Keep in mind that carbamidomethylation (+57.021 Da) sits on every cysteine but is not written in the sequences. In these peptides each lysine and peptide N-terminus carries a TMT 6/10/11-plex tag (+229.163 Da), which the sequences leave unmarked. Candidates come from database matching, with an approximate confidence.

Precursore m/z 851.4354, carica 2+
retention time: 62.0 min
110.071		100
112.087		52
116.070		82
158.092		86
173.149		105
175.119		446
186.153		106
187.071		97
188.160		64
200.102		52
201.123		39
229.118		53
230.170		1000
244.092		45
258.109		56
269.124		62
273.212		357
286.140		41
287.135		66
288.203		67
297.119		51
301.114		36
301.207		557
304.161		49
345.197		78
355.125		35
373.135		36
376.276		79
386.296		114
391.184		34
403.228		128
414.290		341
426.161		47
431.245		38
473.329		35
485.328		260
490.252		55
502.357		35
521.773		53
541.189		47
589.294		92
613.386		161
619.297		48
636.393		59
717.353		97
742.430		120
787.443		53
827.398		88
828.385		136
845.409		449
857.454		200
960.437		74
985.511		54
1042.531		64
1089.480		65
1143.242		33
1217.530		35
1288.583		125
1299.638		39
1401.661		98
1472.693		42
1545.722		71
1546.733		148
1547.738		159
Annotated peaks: whole tag at 230.170, b1 at 301.207, y8 at 845.409, y1 at 175.119, a1 at 273.212, b2 at 414.290, b3 at 485.328, b6 at 857.454, b4 at 613.386, y8-NH3 at 828.385, y3 at 403.228, y12 at 1288.583, b5 at 742.430, a2 at 386.296, y13 at 1401.661, y7 at 717.353, internal GE at 187.071, y5 at 589.294, y8-H2O at 827.398, y1-NH3 at 158.092, y9 at 960.437, y2-NH3 at 287.135, y10 at 1089.480, b8 at 1042.531, internal QE at 258.109, b7 at 985.511, internal EV at 229.118, immonium R-NH3 at 112.087, internal AQ at 200.102, y2 at 304.161, internal DQ at 244.092, internal GEV at 286.140, b11 at 1299.638, internal EV-CO at 201.123, internal DQG at 301.114, internal QED at 373.135, y11 at 1217.530, internal QED-H2O at 355.125
Proposed peptide: ALAQEDQGAGEVER
Estimated confidence: 99%
PTMs: only the fixed ones
Monoisotopic mass: 1700.8532 Da
Precursor mass error: +1.8 ppm
Cleavages seen: 12 of 13
Protein match: Spectrin beta chain, non-erythrocytic 2 (SPTBN2, O15020)
Protein positions: 1448-1461
Neutral mass: 1700.856 Da
Order not fixed by the main ion series: G10-E11

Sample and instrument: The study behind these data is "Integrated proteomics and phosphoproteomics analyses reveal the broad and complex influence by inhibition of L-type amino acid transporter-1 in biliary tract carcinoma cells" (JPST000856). This one is from Homo sapiens. Sample details: strain: HuCCT1; material: biliary tract cancer cells; extract: whole proteome. enzyme=trypsin. The measurements were made on Q Exactive.